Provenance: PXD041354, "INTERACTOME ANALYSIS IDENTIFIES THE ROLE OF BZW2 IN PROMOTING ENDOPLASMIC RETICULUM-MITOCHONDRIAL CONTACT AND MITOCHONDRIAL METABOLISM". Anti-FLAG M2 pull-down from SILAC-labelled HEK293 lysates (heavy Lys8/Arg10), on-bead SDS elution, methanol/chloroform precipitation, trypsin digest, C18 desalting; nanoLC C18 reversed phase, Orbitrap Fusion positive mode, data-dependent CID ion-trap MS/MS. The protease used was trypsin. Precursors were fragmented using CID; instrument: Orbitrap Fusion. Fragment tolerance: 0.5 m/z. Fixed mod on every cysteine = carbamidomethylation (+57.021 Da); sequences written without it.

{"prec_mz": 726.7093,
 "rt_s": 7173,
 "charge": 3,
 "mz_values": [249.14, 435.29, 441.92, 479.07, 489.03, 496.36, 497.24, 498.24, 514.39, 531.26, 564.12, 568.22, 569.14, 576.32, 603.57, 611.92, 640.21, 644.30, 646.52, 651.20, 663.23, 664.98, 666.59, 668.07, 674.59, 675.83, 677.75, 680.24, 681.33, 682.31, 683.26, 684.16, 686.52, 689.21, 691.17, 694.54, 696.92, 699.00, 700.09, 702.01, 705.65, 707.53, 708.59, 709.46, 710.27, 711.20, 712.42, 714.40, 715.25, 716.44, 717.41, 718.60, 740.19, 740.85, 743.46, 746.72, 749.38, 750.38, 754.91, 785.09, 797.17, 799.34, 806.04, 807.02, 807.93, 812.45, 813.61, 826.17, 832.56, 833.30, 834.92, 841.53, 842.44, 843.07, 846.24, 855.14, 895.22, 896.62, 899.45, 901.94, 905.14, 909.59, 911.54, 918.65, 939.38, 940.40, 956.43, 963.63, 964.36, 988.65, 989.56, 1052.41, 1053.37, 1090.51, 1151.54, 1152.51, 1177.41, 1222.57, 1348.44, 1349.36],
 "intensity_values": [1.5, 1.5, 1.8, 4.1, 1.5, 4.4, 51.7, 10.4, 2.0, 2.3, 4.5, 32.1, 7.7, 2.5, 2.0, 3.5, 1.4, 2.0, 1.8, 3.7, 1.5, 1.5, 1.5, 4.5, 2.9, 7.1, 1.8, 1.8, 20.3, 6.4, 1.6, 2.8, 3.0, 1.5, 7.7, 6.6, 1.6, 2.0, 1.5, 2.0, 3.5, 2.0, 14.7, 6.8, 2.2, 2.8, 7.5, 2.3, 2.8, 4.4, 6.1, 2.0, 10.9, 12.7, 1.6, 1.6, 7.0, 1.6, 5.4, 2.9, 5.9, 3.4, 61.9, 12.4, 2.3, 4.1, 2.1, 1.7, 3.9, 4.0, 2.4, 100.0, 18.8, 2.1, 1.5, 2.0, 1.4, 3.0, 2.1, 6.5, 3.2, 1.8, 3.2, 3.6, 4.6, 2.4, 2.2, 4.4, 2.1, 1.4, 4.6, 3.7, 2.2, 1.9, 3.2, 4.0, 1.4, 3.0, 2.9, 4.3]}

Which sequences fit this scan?
1. YADTLFDILVAGSMLAPGGTR(+10) [confident]

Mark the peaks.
{"y(5)": 497.24, "y(5) M+1": 498.24, "y(6)": 568.22, "y(6) M+1": 569.14, "y(7)": 681.33, "y(7) M+1": 682.31, "b(6)": 711.20, "b(14)-H2O++": 740.19, "b(15)++": 806.04, "y(8)": 812.45, "y(8) M+1": 813.61, "b(16)++": 841.53, "y(9)": 899.45, "b(8)": 939.38, "b(8) M+1": 940.40, "y(10)": 956.43, "b(9)": 1052.41, "b(9) M+1": 1053.37, "b(10)": 1151.54, "b(11)": 1222.57}

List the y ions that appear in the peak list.
y5, y6, y7, y8, y9 and y10.